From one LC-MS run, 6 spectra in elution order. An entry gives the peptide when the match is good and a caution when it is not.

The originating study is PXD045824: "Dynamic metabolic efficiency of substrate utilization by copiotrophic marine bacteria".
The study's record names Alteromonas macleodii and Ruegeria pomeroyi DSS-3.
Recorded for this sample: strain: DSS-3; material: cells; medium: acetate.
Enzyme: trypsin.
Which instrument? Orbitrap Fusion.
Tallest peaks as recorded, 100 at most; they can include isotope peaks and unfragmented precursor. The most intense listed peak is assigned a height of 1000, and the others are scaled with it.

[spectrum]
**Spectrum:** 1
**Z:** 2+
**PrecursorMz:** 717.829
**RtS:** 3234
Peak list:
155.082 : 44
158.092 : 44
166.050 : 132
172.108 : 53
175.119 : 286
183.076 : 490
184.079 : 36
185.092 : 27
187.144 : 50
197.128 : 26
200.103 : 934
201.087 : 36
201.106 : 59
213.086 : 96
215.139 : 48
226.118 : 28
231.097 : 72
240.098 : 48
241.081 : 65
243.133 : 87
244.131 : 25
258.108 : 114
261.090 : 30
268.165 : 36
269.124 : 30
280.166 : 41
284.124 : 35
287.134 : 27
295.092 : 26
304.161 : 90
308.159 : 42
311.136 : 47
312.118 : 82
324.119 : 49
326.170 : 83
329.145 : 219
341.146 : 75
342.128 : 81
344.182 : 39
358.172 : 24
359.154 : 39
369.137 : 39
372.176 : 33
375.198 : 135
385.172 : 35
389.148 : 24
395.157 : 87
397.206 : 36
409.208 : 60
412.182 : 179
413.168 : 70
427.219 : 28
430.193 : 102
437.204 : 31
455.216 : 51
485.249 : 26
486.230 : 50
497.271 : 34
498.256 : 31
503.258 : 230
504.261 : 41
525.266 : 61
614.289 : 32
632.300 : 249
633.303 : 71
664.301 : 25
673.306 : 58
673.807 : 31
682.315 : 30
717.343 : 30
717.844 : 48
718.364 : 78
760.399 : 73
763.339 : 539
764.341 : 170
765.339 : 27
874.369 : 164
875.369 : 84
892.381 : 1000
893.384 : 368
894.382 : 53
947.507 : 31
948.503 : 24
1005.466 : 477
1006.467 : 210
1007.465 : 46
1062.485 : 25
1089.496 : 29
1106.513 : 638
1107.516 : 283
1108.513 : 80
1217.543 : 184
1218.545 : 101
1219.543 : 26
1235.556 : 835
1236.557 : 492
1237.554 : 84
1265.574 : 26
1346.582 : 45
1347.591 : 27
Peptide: AQETIEMEQAER - firm
Formula: C57H95N17O24S; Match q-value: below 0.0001; Precursor neutral mass: 1433.643 Da
Assigned peaks:
* 158.092 = y1-NH3
* 172.108 = a2
* 175.119 = y1
* 183.076 = b2-NH3
* 184.079 = b2-NH3 13C
* 187.144 = TI-CO internal
* 197.128 = TI-H2O internal
* 200.103 = b2
* 201.087 = AE internal
* 201.106 = b2 13C
* 213.086 = ET-H2O internal
* 215.139 = TI internal
* 231.097 = ET internal
* 240.098 = QE-H2O internal
* 243.133 = IE internal
* 258.108 = QE internal
* 261.090 = EM internal
* 287.134 = y2-NH3
* 304.161 = y2
* 311.136 = b3-H2O
* 312.118 = b3-NH3
* 326.170 = ETI-H2O internal
* 329.145 = b3
* 341.146 = QET-H2O internal
* 344.182 = ETI internal
* 358.172 = y3-NH3
* 359.154 = QET internal
* 375.198 = y3
* 389.148 = MEQ internal
* 412.182 = b4-H2O
* 413.168 = b4-NH3
* 430.193 = b4
* 485.249 = y4-H2O
* 486.230 = y4-NH3
* 503.258 = y4
* 504.261 = y4 13C
* 525.266 = b5-H2O
* 614.289 = y5-H2O
* 632.300 = y5
* 633.303 = y5 13C
* 673.306 = y11-H2O 2+
* 673.807 = y11-H2O 2+ 13C
* 682.315 = y11 2+
* 763.339 = y6
* 764.341 = y6 13C
* 765.339 = y6 13C2
* 874.369 = y7-H2O
* 875.369 = y7-H2O 13C
* 892.381 = y7
* 893.384 = y7 13C
* 894.382 = y7 13C2
* 1005.466 = y8
* 1006.467 = y8 13C
* 1007.465 = y8 13C2
* 1089.496 = y9-NH3
* 1106.513 = y9
* 1107.516 = y9 13C
* 1108.513 = y9 13C2
* 1217.543 = y10-H2O
* 1218.545 = y10-H2O 13C
* 1219.543 = y10-H2O 13C2
* 1235.556 = y10
* 1236.557 = y10 13C
* 1237.554 = y10 13C2
* 1346.582 = y11-NH3
* 1347.591 = y11-NH3 13C

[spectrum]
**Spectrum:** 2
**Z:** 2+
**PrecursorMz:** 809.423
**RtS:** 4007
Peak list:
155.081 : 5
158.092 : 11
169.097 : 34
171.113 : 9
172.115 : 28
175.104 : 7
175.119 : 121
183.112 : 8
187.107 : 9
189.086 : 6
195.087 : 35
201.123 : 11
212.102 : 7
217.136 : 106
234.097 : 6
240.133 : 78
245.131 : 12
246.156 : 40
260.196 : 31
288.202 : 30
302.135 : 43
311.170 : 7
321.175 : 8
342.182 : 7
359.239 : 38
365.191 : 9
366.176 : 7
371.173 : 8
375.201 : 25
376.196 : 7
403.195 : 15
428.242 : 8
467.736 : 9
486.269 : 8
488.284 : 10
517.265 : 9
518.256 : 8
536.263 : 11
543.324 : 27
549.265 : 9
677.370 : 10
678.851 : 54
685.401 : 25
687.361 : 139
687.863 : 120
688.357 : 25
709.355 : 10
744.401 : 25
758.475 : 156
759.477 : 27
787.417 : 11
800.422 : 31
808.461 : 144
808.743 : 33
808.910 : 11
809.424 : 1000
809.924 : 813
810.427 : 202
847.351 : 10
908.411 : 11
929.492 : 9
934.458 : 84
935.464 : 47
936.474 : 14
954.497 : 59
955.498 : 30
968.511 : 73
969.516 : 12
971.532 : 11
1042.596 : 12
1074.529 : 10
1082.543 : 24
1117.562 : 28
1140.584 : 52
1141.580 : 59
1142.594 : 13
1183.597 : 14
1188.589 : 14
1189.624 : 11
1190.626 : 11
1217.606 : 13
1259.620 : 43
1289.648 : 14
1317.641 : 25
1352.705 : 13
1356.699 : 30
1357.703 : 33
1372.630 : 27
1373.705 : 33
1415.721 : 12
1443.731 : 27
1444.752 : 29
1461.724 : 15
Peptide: MIPAAYPTREEIAR - firm
Formula: C71H116N20O21S; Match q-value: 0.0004; Precursor neutral mass: 1616.831 Da
Assigned peaks:
* 158.092 = y1-NH3
* 175.119 = y1
* 217.136 = a2
* 240.133 = PAA internal
* 245.131 = b2
* 246.156 = y2
* 342.182 = b3
* 359.239 = y3
* 403.195 = PAAY internal
* 486.269 = y8 2+
* 488.284 = y4
* 678.851 = y12-NH3 2+
* 687.361 = y12 2+
* 687.863 = y12 2+ 13C
* 800.422 = p-H2O 2+
* 809.424 = p 2+
* 809.924 = p 2+ 13C
* 810.427 = p 2+ 13C2
* 954.497 = y8-NH3
* 955.498 = y8-NH3 13C
* 971.532 = y8
* 1117.562 = y9-NH3
* 1188.589 = y10-NH3
* 1259.620 = b11
* 1356.699 = y12-NH3
* 1357.703 = y12-NH3 13C
* 1373.705 = y12
* 1443.731 = b13

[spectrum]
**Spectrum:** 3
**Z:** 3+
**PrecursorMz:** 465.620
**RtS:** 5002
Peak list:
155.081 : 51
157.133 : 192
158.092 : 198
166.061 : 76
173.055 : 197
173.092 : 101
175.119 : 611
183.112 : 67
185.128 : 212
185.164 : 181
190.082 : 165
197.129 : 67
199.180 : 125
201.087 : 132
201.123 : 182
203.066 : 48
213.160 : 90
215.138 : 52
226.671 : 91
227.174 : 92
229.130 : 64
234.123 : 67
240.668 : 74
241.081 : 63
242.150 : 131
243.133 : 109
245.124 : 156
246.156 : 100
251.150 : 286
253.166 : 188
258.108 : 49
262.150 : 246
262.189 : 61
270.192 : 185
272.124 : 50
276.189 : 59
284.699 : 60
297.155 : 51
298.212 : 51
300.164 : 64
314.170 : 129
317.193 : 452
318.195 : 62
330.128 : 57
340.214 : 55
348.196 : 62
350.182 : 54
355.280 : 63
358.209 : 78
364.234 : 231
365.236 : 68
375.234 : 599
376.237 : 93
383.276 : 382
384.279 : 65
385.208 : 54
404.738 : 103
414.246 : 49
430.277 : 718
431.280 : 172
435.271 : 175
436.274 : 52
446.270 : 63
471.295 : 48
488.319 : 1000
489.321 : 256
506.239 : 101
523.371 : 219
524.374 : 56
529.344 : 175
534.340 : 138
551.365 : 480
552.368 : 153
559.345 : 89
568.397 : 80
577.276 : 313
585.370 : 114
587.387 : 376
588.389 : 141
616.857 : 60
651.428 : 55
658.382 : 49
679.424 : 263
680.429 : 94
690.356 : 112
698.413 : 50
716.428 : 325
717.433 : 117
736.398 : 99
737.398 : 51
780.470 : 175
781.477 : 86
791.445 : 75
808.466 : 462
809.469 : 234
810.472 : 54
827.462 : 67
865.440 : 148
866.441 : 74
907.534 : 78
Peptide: LRIPAQEVILSR - firm
Formula: C62H111N19O17; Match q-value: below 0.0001; Precursor neutral mass: 1393.838 Da
Assigned peaks:
* 158.092 = y1-NH3
* 175.119 = y1
* 183.112 = LS-H2O internal
* 185.164 = VI-CO internal
* 199.180 = IL-CO internal
* 201.123 = LS internal
* 213.160 = VI internal
* 227.174 = IL internal
* 240.668 = b4 2+
* 245.124 = y2-NH3
* 253.166 = b2-NH3
* 258.108 = QE internal
* 262.150 = y2
* 270.192 = b2
* 276.189 = b5 2+
* 297.155 = PAQ internal
* 340.214 = b6 2+
* 355.280 = a3
* 358.209 = y3-NH3
* 375.234 = y3
* 376.237 = y3 13C
* 383.276 = b3
* 384.279 = b3 13C
* 404.738 = b7 2+
* 471.295 = y4-NH3
* 488.319 = y4
* 489.321 = y4 13C
* 523.371 = a5
* 524.374 = a5 13C
* 534.340 = b5-NH3
* 551.365 = b5
* 552.368 = b5 13C
* 587.387 = y5
* 588.389 = y5 13C
* 651.428 = a6
* 679.424 = b6
* 680.429 = b6 13C
* 698.413 = y6-H2O
* 716.428 = y6
* 717.433 = y6 13C
* 780.470 = a7
* 781.477 = a7 13C
* 791.445 = b7-NH3
* 808.466 = b7
* 809.469 = b7 13C
* 810.472 = b7 13C2
* 827.462 = y7-NH3
* 907.534 = b8
Probably mixed in: IHLAVSDEVLAAR/3 at m/z 465.26, with y2 246.156, b2 251.150, y3 317.193, b3 364.234, y4 430.277, b4 435.271, y5 529.344, b7 736.398, b8 865.440

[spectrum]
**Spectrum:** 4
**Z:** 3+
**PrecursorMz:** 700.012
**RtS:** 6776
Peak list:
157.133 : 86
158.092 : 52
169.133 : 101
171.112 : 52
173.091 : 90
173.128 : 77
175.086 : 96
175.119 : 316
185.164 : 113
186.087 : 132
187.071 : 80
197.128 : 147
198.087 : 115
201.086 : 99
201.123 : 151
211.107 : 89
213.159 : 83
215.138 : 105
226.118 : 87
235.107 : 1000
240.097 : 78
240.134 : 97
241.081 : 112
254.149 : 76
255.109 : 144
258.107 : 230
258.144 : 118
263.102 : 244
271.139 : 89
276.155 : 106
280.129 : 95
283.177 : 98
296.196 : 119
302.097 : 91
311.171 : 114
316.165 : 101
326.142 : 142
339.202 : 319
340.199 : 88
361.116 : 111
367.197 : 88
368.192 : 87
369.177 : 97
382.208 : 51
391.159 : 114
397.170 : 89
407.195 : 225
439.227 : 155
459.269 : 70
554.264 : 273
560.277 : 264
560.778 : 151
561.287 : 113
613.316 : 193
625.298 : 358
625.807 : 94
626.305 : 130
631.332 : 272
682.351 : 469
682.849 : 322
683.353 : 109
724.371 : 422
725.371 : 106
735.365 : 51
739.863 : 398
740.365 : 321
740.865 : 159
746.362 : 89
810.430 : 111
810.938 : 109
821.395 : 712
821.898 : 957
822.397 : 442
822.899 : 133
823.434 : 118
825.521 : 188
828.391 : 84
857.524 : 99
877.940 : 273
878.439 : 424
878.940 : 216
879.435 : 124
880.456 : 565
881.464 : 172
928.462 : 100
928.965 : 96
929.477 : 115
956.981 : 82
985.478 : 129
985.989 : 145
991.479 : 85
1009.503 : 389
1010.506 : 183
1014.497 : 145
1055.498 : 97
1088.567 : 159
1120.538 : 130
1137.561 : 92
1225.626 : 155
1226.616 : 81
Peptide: AGGGTLYDLEYLVDENGRR - firm
Formula: C90H140N26O32; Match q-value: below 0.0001; Precursor neutral mass: 2097.014 Da
Assigned peaks:
* 158.092 = a3
* 175.119 = y1
* 186.087 = b3
* 316.165 = y5 2+
* 326.142 = b5-H2O
* 439.227 = b6-H2O
* 613.316 = y5-H2O
* 631.332 = y5
* 682.351 = y11 2+
* 682.849 = y11 2+ 13C
* 683.353 = y11 2+ 13C2
* 739.863 = y12 2+
* 740.365 = y12 2+ 13C
* 740.865 = y12 2+ 13C2
* 746.362 = y6
* 821.395 = y13 2+
* 821.898 = y13 2+ 13C
* 822.397 = y13 2+ 13C2
* 822.899 = y13 2+ 13C3
* 828.391 = y7-NH3
* 877.940 = y14 2+
* 878.439 = y14 2+ 13C
* 878.940 = y14 2+ 13C2
* 879.435 = y14 2+ 13C3
* 928.462 = y15 2+
* 928.965 = y15 2+ 13C
* 956.981 = y16 2+
* 985.478 = y17 2+

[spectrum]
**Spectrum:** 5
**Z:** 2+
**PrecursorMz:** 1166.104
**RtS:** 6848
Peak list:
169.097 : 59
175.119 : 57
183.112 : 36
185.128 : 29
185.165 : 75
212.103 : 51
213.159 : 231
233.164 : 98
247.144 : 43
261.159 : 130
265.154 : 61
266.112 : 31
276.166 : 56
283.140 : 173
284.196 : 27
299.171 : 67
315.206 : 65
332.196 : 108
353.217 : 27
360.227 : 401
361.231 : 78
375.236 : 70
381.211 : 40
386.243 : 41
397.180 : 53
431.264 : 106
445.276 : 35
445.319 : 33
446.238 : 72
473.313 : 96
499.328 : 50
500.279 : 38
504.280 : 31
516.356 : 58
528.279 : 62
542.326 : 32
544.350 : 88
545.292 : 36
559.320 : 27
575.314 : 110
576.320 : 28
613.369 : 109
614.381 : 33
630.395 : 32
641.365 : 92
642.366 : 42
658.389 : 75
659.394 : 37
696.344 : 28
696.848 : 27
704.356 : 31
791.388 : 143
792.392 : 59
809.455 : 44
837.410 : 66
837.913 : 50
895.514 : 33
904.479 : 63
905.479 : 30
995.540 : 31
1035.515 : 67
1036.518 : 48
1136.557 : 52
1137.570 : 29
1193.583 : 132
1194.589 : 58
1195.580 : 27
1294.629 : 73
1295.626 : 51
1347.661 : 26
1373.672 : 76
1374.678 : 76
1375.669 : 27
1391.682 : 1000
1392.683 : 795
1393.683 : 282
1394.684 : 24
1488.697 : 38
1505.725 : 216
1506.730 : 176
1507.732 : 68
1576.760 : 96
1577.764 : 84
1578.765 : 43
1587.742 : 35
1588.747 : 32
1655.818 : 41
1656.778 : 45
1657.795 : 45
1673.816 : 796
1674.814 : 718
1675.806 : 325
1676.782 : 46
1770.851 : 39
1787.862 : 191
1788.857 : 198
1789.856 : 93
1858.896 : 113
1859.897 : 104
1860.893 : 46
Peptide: LVFLANPANPTGTMISEAEVTR - firm
Formula: C102H167N27O33S; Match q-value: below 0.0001; Precursor neutral mass: 2330.193 Da
Assigned peaks:
* 169.097 = PA internal
* 175.119 = y1
* 185.128 = LA internal
* 185.165 = a2
* 212.103 = NP internal
* 213.159 = b2
* 233.164 = FL-CO internal
* 247.144 = VF internal
* 261.159 = FL internal
* 276.166 = y2
* 283.140 = ANP internal
* 299.171 = LAN internal
* 332.196 = FLA internal
* 360.227 = b3
* 361.231 = b3 13C
* 375.236 = y3
* 397.180 = NPAN internal
* 431.264 = VFLA internal
* 445.319 = a4
* 446.238 = FLAN internal
* 473.313 = b4
* 504.280 = y4
* 516.356 = a5
* 544.350 = b5
* 575.314 = y5
* 576.320 = y5 13C
* 630.395 = a6
* 641.365 = b6-NH3
* 642.366 = b6-NH3 13C
* 658.389 = b6
* 659.394 = b6 13C
* 696.344 = y13 2+
* 696.848 = y13 2+ 13C
* 704.356 = y6
* 791.388 = y7
* 792.392 = y7 13C
* 809.455 = b8-NH3
* 837.410 = y16 2+
* 837.913 = y16 2+ 13C
* 904.479 = y8
* 905.479 = y8 13C
* 1035.515 = y9
* 1036.518 = y9 13C
* 1136.557 = y10
* 1137.570 = y10 13C
* 1193.583 = y11
* 1194.589 = y11 13C
* 1294.629 = y12
* 1295.626 = y12 13C
* 1373.672 = y13-H2O
* 1374.678 = y13-H2O 13C
* 1391.682 = y13
* 1392.683 = y13 13C
* 1393.683 = y13 13C2
* 1394.684 = y13 13C3
* 1488.697 = y14-NH3
* 1505.725 = y14
* 1506.730 = y14 13C
* 1507.732 = y14 13C2
* 1576.760 = y15
* 1577.764 = y15 13C
* 1578.765 = y15 13C2
* 1655.818 = y16-H2O
* 1656.778 = y16-NH3
* 1657.795 = y16-NH3 13C
* 1673.816 = y16
* 1674.814 = y16 13C
* 1675.806 = y16 13C2
* 1787.862 = y17
* 1788.857 = y17 13C
* 1789.856 = y17 13C2
* 1858.896 = y18
* 1859.897 = y18 13C
* 1860.893 = y18 13C2

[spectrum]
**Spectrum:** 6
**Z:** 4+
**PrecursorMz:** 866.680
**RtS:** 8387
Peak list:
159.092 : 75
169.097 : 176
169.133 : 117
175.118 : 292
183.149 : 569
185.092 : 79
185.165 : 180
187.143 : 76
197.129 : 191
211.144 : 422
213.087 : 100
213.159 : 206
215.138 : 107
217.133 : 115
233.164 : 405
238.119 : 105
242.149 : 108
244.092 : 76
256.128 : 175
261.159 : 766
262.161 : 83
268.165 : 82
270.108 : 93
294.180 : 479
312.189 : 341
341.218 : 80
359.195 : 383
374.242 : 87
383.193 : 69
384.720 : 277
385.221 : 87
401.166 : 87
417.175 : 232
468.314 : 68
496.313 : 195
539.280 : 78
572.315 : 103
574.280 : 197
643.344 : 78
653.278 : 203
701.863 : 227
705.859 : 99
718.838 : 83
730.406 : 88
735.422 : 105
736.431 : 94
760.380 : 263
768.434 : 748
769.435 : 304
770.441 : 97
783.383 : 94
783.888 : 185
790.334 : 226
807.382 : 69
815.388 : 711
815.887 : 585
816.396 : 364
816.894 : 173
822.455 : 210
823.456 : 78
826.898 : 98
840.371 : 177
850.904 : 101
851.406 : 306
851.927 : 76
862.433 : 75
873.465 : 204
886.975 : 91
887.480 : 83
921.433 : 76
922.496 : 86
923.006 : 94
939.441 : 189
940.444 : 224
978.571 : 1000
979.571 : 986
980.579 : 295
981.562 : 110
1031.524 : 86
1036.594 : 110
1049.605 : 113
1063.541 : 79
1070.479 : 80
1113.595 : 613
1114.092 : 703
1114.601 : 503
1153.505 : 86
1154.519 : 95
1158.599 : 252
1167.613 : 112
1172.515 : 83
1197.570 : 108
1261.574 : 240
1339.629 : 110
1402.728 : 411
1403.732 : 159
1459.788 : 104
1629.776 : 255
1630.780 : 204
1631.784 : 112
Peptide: SPDTPVDQVMTPAPLTLAPSAIGSDVLHAMM(ox)ER - tentative; else SPDTPVDQVMTPAPLTLAPSAIGSDVLHAM(ox)MER - tentative
Too few site-determining ions to place the modification firmly.
Precursor neutral mass: 3462.691 Da
Assigned peaks under the best match:
* 175.118 = y1
* 185.092 = b2
* 401.166 = b4
* 653.278 = y5
* 790.334 = y6
* 815.388 = y15 2+
* 815.887 = y15 2+ 13C
* 816.396 = y15 2+ 13C2
* 816.894 = y15 2+ 13C3
* 840.371 = b8
* 850.904 = y16 2+
* 921.433 = b9-H2O
* 939.441 = b9
* 940.444 = b9 13C
* 1070.479 = b10
* 1153.505 = b11-H2O
* 1197.570 = y11-CH4SO
* 1261.574 = y11
* 1339.629 = b13
* 1629.776 = y15
* 1630.780 = y15 13C
* 1631.784 = y15 13C2